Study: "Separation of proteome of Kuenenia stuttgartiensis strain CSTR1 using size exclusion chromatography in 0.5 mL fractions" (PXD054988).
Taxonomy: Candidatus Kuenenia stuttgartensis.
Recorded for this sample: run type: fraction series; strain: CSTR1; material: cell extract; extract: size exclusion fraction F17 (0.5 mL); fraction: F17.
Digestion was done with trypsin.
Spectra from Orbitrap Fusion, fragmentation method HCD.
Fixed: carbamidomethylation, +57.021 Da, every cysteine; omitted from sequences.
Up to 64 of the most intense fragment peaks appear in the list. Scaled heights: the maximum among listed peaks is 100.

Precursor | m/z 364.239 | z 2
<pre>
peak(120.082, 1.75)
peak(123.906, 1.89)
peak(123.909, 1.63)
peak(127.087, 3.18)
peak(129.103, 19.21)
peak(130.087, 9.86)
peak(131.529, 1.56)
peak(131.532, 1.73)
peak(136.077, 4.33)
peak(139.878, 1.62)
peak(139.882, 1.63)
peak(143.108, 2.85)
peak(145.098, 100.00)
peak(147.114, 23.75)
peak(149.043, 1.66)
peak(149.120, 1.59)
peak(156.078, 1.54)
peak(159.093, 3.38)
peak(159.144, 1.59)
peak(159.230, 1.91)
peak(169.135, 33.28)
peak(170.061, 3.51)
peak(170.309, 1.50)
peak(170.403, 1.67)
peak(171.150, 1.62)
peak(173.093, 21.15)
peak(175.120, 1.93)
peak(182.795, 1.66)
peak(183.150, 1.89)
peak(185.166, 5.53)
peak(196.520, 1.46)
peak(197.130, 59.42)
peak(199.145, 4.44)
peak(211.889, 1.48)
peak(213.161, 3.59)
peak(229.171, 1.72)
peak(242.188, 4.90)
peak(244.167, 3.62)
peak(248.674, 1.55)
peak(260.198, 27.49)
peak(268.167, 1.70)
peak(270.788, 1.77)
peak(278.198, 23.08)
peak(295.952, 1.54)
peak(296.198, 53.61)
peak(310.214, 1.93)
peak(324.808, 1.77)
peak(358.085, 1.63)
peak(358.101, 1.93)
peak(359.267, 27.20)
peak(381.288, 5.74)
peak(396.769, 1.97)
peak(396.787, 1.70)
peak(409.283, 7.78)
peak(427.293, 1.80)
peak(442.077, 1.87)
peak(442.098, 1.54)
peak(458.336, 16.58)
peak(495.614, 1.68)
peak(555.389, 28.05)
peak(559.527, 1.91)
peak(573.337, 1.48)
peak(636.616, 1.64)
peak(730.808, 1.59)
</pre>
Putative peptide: TAPVVLK
Conf.: firm
Modifications: none | Bonds covered: 5 of 6 | From protein: Molybdopterin molybdenumtransferase (moeA, Q1PZY9) | Position in protein: 63-69 | Organism: Kuenenia stuttgartiensis | Neutral mass: 726.463 Da | Order not shown by the fragments: T1-A2
Annotated peaks: y1-H2O = 129.103, y1-NH3 = 130.087, a2 = 145.098, y1 = 147.114, internal PV-CO = 169.135, internal VV-CO = 171.150, b2 = 173.093, internal VL-CO = 185.166, internal PV = 197.130, internal VV = 199.145, internal VL = 213.161, y2-H2O = 242.188, y2 = 260.198, internal APV = 268.167, y5++ = 278.198, internal PVV = 296.198, y3 = 359.267, internal PVVL = 409.283, y4 = 458.336, y5 = 555.389